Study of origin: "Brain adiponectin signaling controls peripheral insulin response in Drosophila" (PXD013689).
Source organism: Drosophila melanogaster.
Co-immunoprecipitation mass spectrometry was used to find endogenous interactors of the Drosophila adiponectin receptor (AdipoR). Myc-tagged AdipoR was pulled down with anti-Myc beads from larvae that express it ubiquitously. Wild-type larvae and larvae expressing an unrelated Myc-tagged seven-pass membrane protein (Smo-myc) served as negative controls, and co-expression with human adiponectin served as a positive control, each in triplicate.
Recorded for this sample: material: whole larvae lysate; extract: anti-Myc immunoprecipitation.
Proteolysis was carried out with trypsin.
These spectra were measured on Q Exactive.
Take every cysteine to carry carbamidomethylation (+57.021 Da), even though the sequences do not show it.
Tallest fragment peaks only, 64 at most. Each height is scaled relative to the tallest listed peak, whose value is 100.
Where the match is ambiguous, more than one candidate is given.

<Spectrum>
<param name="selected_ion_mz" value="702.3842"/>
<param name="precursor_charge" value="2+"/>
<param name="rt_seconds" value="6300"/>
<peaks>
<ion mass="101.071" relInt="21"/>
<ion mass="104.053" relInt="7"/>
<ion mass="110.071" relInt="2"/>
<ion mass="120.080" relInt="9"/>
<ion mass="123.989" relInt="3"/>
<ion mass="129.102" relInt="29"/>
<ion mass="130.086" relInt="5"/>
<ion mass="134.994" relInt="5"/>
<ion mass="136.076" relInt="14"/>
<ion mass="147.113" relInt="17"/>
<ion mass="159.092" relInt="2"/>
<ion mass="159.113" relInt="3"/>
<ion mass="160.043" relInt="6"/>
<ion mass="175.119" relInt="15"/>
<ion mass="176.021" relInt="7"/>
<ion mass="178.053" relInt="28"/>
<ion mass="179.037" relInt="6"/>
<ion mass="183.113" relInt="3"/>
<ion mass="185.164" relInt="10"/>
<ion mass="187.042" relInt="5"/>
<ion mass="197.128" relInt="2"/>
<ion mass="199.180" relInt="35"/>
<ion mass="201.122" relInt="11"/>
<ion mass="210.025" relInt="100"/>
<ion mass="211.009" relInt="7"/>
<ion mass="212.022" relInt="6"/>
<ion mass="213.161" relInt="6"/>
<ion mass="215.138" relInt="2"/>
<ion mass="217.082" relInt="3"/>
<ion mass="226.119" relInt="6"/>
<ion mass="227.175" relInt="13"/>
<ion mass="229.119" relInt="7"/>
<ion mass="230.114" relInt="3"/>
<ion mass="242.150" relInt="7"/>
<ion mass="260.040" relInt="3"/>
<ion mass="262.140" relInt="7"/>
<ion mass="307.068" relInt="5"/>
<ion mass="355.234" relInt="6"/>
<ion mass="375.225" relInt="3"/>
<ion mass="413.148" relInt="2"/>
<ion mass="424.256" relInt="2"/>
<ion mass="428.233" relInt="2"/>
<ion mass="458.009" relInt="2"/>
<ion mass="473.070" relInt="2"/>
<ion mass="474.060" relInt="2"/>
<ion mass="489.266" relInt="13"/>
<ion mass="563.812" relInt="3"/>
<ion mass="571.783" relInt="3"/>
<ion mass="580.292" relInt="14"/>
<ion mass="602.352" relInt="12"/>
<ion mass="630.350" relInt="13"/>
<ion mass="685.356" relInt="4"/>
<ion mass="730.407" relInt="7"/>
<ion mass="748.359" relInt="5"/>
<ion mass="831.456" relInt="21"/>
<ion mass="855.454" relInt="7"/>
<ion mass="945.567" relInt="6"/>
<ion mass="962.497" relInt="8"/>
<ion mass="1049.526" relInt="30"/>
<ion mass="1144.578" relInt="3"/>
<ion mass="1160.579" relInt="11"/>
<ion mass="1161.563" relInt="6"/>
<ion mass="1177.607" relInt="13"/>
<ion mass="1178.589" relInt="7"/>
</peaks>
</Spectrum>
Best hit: LLQSMTQLNLDK - 0.99
PTMs: none
Chemical formula: C60H106N16O20S
Error: +3.4 ppm
Cleavages seen: 10 of 11
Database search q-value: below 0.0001
Protein: GH07821p (mRpS22, Q9VAY9)
Neutral mass: 1402.754 Da
Assignments:
ion	m/z
a2	199.18
y9	1049.53
y1-H2O	129.10
imm. Q	101.07
y7	831.46
y1	147.11
y10-H2O++	580.29
y4	489.27
b2	227.18
y5	602.35
y8	962.50
y6	730.41
y2	262.14
imm. M	104.05
b3	355.23
y1-NH3	130.09
y3	375.23
b4-H2O	424.26